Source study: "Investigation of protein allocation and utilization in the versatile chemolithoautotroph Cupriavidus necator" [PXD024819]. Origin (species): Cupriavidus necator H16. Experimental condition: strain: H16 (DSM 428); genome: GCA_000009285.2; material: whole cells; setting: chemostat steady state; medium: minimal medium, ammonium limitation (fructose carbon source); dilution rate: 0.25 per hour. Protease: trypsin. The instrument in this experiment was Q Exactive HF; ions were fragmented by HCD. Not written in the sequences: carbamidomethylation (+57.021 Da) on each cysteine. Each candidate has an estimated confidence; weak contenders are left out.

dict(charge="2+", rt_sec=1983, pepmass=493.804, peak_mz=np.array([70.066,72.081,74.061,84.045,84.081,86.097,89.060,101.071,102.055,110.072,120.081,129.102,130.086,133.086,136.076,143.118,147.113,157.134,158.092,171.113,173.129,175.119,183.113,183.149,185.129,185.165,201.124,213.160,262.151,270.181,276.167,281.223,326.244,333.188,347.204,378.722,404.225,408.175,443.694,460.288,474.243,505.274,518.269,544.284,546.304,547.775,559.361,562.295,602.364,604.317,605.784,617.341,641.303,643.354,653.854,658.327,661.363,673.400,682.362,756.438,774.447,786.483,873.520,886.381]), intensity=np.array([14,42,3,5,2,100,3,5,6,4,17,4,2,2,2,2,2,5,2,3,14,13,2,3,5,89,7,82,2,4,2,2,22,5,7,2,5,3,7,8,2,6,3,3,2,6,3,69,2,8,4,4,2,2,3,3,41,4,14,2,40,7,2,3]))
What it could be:
1) LVLVGTAASR: very high
Molecular formula: C43H79N13O13; Intensity explained: 72%; Bonds covered: 9 of 9; Protein match: Alpha/beta hydrolase (H16_A0301, Q0KEW9); Species: Cupriavidus necator; Measured neutral mass: 985.593 Da; Order taken from the database: none
Fragment matches:
72.081 V immonium
74.061 T immonium
86.097 L/I immonium
158.092 y1-NH3
175.119 y1
185.165 a2
213.160 b2
262.151 y2
270.181 internal-LVG
326.244 b3
333.188 y3
378.722 y8-H2O^2
404.225 y4
505.274 y5
544.284 y6-H2O
562.295 y6
643.354 y7-H2O
661.363 y7
756.438 y8-H2O
774.447 y8
873.520 y9